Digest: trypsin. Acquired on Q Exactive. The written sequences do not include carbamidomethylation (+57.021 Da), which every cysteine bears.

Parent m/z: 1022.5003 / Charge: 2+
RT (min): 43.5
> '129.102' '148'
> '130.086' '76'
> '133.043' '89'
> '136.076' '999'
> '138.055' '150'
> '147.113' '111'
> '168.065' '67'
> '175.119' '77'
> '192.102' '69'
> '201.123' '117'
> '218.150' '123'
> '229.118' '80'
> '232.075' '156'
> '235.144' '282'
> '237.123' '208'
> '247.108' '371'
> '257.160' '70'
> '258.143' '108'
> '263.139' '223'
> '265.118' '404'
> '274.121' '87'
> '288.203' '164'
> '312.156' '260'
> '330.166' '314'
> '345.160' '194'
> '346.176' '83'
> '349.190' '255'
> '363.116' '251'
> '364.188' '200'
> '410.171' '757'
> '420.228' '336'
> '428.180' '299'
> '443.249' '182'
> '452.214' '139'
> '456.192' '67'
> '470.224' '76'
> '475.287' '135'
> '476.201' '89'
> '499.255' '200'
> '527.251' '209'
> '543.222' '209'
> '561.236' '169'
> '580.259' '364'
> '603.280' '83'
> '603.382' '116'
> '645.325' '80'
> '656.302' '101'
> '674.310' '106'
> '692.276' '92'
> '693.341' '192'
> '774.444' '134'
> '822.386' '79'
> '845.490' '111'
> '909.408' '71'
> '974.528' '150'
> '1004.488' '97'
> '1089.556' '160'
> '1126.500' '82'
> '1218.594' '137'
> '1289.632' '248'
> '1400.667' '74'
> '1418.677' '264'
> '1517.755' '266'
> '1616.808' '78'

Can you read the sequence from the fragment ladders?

With a charge of 2+, the precursor at m/z 1022.5003 amounts to 2042.986 Da as a neutral molecule.

Beginning at water plus a proton (19.018), read the y ions from the C-terminus:
y1 147.113: +128.095 = K
y? 475.287: +328.174 = unidentified residues
y? 603.382: +128.095 = K
y? 774.444: +171.062 = a gap that fits G + N (order open)
y? 845.490: +71.046 = A
y? 974.528: +129.038 = E
y? 1089.556: +115.028 = D
y? 1218.594: +129.038 = E
y? 1289.632: +71.038 = A
y? 1418.677: +129.045 = E
y? 1517.755: +99.078 = V
y? 1616.808: +99.053 = V
Difference between MH+ and the last y ion: 427.19 = unidentified residues

The b-ion series, read from the N-terminus, with a start of 1.007 (one proton):
b2 265.118: +264.111 = a gap that fits T + Y (order open)
b3 428.180: +163.062 = Y
b4 527.251: +99.071 = V

These steps get as far as {264.111}YVVEAEDEA{171.062}K{328.174}K, leaving the gaps open.

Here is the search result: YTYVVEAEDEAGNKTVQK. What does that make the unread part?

264.111 = YT (calculated 264.111)
171.062 = GN (calculated 171.064)
328.174 = TVQ (calculated 328.175)
Peptide mass: 2042.980 Da (calculated).

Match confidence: almost certain
Peak assignments: 136.076 imm Y; 410.171 b3-H2O; 265.118 b2; 247.108 b2-H2O; 428.180 b3; 235.144 int YV-CO; 1517.755 y14; 1418.677 y13; 1289.632 y12; 263.139 int YV; 527.251 b4; 237.123 a2; 364.188 int TYV; 499.255 a4; 1089.556 y10; 974.528 y9; 129.102 y1-H2O; 1218.594 y11; 475.287 y4; 774.444 y7; 201.123 int TV; 603.382 y5; 147.113 y1; 845.490 y8; 258.143 y2-NH3; 346.176 int TYV-H2O; 229.118 int VE; 645.325 y12(2+); 1616.808 y15; 130.086 y1-NH3; 1400.667 y13-H2O; 257.160 y2-H2O